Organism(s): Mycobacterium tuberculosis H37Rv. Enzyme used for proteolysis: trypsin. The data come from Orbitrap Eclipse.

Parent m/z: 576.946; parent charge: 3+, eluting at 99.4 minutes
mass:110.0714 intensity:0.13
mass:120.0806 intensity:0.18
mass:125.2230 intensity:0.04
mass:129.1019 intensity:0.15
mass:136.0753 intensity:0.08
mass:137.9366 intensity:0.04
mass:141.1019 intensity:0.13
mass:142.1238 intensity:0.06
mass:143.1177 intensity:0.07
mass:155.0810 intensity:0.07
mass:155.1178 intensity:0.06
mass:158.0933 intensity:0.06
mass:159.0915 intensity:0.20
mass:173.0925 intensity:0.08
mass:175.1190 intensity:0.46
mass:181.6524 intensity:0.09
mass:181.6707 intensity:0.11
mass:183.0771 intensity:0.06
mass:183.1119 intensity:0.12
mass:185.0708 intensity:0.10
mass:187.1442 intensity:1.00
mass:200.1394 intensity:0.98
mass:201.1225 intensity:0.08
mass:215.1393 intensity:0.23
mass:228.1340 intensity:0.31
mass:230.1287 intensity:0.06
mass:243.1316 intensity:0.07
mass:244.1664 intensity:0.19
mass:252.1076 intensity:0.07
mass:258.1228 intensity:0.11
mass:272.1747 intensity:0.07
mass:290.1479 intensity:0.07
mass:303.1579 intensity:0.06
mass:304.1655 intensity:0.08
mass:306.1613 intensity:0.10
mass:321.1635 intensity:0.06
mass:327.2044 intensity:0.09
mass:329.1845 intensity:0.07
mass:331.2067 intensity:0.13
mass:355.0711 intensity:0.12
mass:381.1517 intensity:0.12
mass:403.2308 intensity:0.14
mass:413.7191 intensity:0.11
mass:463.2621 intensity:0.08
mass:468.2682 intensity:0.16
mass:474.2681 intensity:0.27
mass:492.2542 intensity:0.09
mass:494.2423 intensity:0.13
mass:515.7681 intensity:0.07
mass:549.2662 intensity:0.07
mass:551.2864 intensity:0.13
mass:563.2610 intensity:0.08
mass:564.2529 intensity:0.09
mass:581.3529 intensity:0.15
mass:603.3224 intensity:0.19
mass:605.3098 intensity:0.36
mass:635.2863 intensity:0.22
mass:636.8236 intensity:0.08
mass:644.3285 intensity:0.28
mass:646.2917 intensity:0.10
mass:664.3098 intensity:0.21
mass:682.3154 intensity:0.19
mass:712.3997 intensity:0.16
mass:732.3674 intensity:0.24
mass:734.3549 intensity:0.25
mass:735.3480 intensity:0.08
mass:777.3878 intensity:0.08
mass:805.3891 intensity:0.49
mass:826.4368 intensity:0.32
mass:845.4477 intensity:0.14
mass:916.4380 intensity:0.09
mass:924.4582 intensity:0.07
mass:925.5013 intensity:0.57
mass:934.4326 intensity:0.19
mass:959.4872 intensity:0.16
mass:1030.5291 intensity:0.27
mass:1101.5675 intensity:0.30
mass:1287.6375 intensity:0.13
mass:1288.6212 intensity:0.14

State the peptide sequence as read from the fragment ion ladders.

Charge 3+ and m/z 576.946 put the neutral mass of the precursor at 1727.816 Da.

y ladder, read from the C-terminal end, beginning with water plus a proton (19.018):
y1 175.1190: +156.1012 = R
y2 304.1655: +129.0465 = E
y3 403.2308: +99.0653 = V
y4 474.2681: +71.0373 = A
y5 605.3098: +131.0417 = M
y6 734.3549: +129.0451 = E
y7 805.3891: +71.0342 = A
y8 934.4326: +129.0435 = E
Last y ion to MH+: 794.39 = a gap that this step does not resolve

Starting from a proton (1.007), the b series reads from the N-terminus:
b2 252.1076: +251.1003 = a gap, perhaps H + N
b3 381.1517: +129.0441 = E
b4 494.2423: +113.0906 = L/I
b6 682.3154: +188.0731 = a gap, perhaps G + M, or S + T

b 682.3154 plus y 934.4326 differs from the neutral mass plus two protons by 113.08 = L/I

That gives (251.1003 Da)EL(188.0731 Da)LEAEMAVER; these steps do not settle the rest. Each L may be isoleucine.

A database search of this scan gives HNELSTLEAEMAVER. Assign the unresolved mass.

HN accounts for the 251.1003 gap (calc. 251.102).
ST accounts for the 188.0731 gap (calc. 188.080).
The peptide's calculated mass is 1727.815 Da.

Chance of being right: 0.99
Peak labels: 110.0714 -> H immonium, 158.0933 -> y1-NH3, 175.1190 -> y1, 252.1076 -> b2, 303.1579 -> y5(2+), 304.1655 -> y2, 381.1517 -> b3, 403.2308 -> y3, 474.2681 -> y4, 494.2423 -> b4, 563.2610 -> b5-H2O, 605.3098 -> y5, 664.3098 -> b6-H2O, 682.3154 -> b6, 734.3549 -> y6, 777.3878 -> b7-H2O, 805.3891 -> y7, 934.4326 -> y8
Likely also present: TLNIWAANLEANKDR (3+, m/z 576.97): 215.1393 -> b2, 290.1479 -> y2, 329.1845 -> b3, 603.3224 -> y5, 732.3674 -> y6, 845.4477 -> y7, 959.4872 -> y8, 1030.5291 -> y9, 1101.5675 -> y10